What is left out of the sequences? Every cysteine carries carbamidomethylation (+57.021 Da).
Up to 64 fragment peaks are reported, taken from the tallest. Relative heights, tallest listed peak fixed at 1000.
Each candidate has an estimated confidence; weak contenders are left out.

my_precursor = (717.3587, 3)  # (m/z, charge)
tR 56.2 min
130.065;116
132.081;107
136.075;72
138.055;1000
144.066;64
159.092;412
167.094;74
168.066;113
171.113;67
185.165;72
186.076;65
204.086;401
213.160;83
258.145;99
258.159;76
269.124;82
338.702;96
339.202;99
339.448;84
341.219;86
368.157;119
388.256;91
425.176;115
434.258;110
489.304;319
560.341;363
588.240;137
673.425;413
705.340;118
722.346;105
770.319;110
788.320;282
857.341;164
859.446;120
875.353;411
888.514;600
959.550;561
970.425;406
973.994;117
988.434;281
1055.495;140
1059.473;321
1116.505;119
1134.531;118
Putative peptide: TEHGYEASIAGSAIATLQK, carrying O-linked sugar of composition HexNAc1 (+203.079 Da) at an undetermined site, highly likely
Neutral mass: 2149.054 Da
Marked peaks:
130.065;116 <?>
132.081;107 <?>
136.075;72 <imm Y>
138.055;1000 <HexNAc fragment>
144.066;64 <HexNAc fragment>
159.092;412 <?>
167.094;74 <?>
168.066;113 <HexNAc-2H2O>
171.113;67 <?>
185.165;72 <?>
186.076;65 <HexNAc-H2O>
204.086;401 <HexNAc>
213.160;83 <?>
258.145;99 <y2-NH3>
258.159;76 <?>
269.124;82 <?>
338.702;96 <?>
339.202;99 <?>
339.448;84 <?>
341.219;86 <?>
368.157;119 <b3>
388.256;91 <y3>
425.176;115 <b4>
434.258;110 <?>
489.304;319 <y4>
560.341;363 <y5>
588.240;137 <b5>
673.425;413 <y6>
705.340;118 <?>
722.346;105 <?>
770.319;110 <?>
788.320;282 <b7>
857.341;164 <b8-H2O>
859.446;120 <?>
875.353;411 <b8>
888.514;600 <y9>
959.550;561 <y10>
970.425;406 <b9-H2O>
973.994;117 <Y0++>
988.434;281 <b9>
1055.495;140 <?>
1059.473;321 <b10>
1116.505;119 <b11>
1134.531;118 <?>

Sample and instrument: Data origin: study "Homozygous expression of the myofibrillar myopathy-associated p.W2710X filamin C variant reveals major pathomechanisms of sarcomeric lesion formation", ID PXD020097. Species sampled: Mus musculus. Laser microdissection of type I and II soleus fiber sarcoplasm; formic acid lysis, reduction/alkylation, tryptic digestion; ~200 ng peptides on UltiMate 3000 nano LC coupled to Q Exactive, label-free DDA; Mascot search, spectral counting. The sample: material: soleus muscle fiber sarcoplasm, laser-microdissected; extract: tryptic digest. Digested with trypsin. Data acquired on Q Exactive.